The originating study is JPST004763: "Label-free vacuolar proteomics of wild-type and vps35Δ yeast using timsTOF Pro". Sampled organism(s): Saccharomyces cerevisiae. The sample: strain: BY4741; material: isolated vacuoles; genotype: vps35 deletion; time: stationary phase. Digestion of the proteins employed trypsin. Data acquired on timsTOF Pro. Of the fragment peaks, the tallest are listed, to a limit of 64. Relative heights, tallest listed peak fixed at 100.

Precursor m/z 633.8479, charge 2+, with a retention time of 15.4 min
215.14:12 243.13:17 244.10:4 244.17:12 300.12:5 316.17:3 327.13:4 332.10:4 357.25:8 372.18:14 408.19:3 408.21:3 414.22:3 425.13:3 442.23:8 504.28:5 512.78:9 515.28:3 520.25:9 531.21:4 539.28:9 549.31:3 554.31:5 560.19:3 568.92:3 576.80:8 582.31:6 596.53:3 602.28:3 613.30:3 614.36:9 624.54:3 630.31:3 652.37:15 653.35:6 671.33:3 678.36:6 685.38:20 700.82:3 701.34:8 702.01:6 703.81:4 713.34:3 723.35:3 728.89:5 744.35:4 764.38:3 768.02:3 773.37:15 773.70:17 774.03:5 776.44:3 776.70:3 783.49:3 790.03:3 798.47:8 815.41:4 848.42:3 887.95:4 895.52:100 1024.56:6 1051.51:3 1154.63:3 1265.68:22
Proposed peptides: {"LEEPLAEQIPK": "99%"}
Mods: none; Formula: C57H95N13O19; Theoretical neutral mass: 1265.6867 Da; Bond coverage: 7 of 10; Organism: Saccharomyces cerevisiae; Residues the ladder does not order: L1-E2, E7-Q8, P10-K11
Ion assignments:
895.52 y8
685.38 y6
243.13 b2
652.37 int(PLAEQI)
372.18 b3
244.17 y2
215.14 a2
614.36 y5
539.28 int(PLAEQ)
512.78 y9++
357.25 y3
798.47 y7
442.23 int(LAEQ)
1024.56 y9
653.35 b6
582.31 b5
554.31 a5
764.38 b7-H2O